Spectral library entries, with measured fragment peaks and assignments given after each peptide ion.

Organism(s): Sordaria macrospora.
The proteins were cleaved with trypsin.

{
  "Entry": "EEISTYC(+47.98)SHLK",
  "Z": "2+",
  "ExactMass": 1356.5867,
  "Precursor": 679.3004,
  "MZ": [102.053,110.072,129.102,130.086,136.076,147.112,161.092,171.076,173.129,180.102,183.113,186.124,189.087,195.077,200.139,201.123,211.108,213.087,215.139,225.098,226.155,228.134,231.097,237.123,241.082,251.149,259.093,260.198,301.793,326.169,338.183,354.166,372.175,376.093,379.245,397.255,399.678,423.189,436.184,441.196,475.705,484.288,489.174,493.715,524.231,635.282,652.239,716.373,727.233,798.346,828.317,840.316,899.387,904.429,933.375,944.350,950.413,968.424,986.427,1005.602,1030.368,1031.392,1099.499,1130.440],
  "y": [848,1184,1724,854,1388,1387,720,447,451,1135,1263,422,748,845,537,978,670,884,378,384,415,4402,4458,412,3367,1187,9712,914,626,1732,822,2068,838,752,385,5977,512,1030,396,1399,838,6274,1155,456,528,10000,444,426,964,7202,588,1373,4246,706,1261,1169,476,561,9644,592,640,3501,1606,1495],
  "ann": ["","immonium H","y1-H2O","y1-NH3","immonium Y","y1","internal ST-CO","internal ST-H2O","internal IS-CO","","internal IS-H2O","","internal ST","","","internal IS","","","","internal SH","","","a2","","b2-H2O","internal HL","b2","y2","","","internal SHL","b3-H2O","b3","internal C(+47.98)SH","y3-H2O","y3","y6(2+)","","","b4-H2O","","y4","internal C(+47.98)SHL","y8(2+)","","y5","","","","y6","","","y7","","","","","y8-H2O","y8","","","","y9",""]
}
Match probability: 90%

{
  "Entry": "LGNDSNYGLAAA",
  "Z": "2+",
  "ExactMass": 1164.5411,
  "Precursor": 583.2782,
  "MZ": [82.997,86.097,87.056,90.055,115.087,115.971,126.454,126.471,126.485,136.076,143.082,143.117,159.056,161.092,164.484,170.571,171.113,185.128,202.084,221.092,230.079,232.130,242.149,301.828,313.184,334.175,335.134,382.665,400.181,411.175,453.131,453.718,469.205,541.997,566.219,601.259,651.232,702.248,729.286,747.297,759.290,769.281,786.302,787.290,790.341,791.250,803.330,804.319,821.344,875.361,889.412,892.380,899.398,900.362,906.426,916.411,917.393,934.416,936.850,971.399,987.450,988.424,1005.449],
  "y": [197,10000,266,1887,1732,153,313,214,216,1675,4265,295,143,8765,163,169,995,194,209,227,194,1233,877,2228,361,267,311,952,710,1002,216,257,247,219,392,1433,381,302,242,601,361,491,903,1600,403,284,1476,3992,3904,457,449,381,622,326,650,415,2300,1720,295,348,568,515,369],
  "ann": ["","immonium L/I","immonium N","y1","","","","","","immonium Y","y2-H2O","a2","","y2","","","b2","internal LA","internal SN","internal YG","internal ND","y3","internal GLA","","","internal YGL","internal NYG","","b4","","","","b5-H2O","","","b6","","","","b7-NH3","","","","","","","b8-H2O","b8-NH3","b8","","","","","","a9","b9-H2O","b9-NH3","b9","","","b10-H2O","b10-NH3","b10"]
}
Match probability: 99%

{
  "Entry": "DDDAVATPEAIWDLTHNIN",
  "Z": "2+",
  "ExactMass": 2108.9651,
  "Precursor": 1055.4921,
  "MZ": [171.112,187.071,231.060,252.108,286.139,298.140,302.097,330.090,346.087,389.128,399.114,401.165,403.146,411.224,417.125,443.142,466.243,473.149,488.165,497.244,498.179,500.161,516.193,518.171,559.243,571.203,579.321,583.298,587.233,589.209,598.292,599.230,670.267,688.278,694.340,711.376,712.336,826.402,880.433,908.442,926.453,995.450,1012.471,1027.499,1045.510,1063.510,1080.497,1125.548,1177.574,1178.547,1196.606,1273.613,1290.640,1349.628,1391.670,1405.668,1422.700,1462.700,1463.320,1506.707,1523.750,1576.743,1594.790,1595.767],
  "y": [354,453,1190,298,1060,687,1454,345,5815,636,944,793,287,277,7095,271,551,290,516,1471,461,615,2522,416,282,393,372,259,1509,437,1069,392,1326,1354,622,919,638,1156,1237,330,365,378,2568,284,302,1293,361,916,2175,318,913,373,3450,1124,854,2191,10000,964,280,722,2712,761,3254,385],
  "ann": ["internal AV","internal DA","b2","internal HN","internal DAV","internal PEA","internal DDA","","b3","a4","b4-H2O","internal DDAV","","internal PEAI","b4","","internal LTHN","","","y4","b5-H2O","","b5","","","","","","b6","","y5","","b7-H2O","b7","","y6","","y7","","","","y8-NH3","y8","","","","","","","","y10","","","","","y12-NH3","y12","","","y13-NH3","y13","","y14",""]
}
Match probability: 99%

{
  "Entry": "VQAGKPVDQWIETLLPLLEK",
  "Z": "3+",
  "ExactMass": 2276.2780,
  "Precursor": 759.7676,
  "MZ": [159.087,169.133,183.149,186.123,194.082,197.128,211.107,211.144,215.139,228.134,243.133,243.646,244.092,254.150,257.160,262.087,272.175,276.156,299.062,299.171,301.849,302.498,312.155,324.228,326.171,344.184,359.031,385.224,389.239,428.284,430.178,440.214,453.273,541.797,599.376,626.294,674.428,680.412,696.364,712.458,739.374,796.434,825.542,854.443,882.438,906.464,923.496,926.595,957.886,995.530,1038.622,1055.630,1109.570,1124.568,1168.702,1451.767,1795.008],
  "y": [5547,438,297,410,314,414,1163,1346,786,3855,432,172,327,203,236,182,242,413,1059,536,221,212,745,1028,437,242,259,358,1120,283,238,422,1816,458,10000,652,305,284,961,3406,410,302,1918,381,1072,317,3743,4419,298,383,940,4839,2257,299,1428,249,455],
  "ann": ["","internal PV-CO","internal LP-CO","internal GK","","internal PV","b2-NH3","internal LP","internal TL","b2","internal IE","","internal DQ","","internal AGK","","","y2","","b3","","","internal PVD","internal LLP","internal IET-H2O","internal IET","","","y3","","","internal PVDQ","internal PLLE","","y5","internal PVDQW","","b7","","y6","internal PVDQWI","","y7","","","b9-NH3","b9","y8","","","","y9","b10","","","",""]
}
Match probability: 99%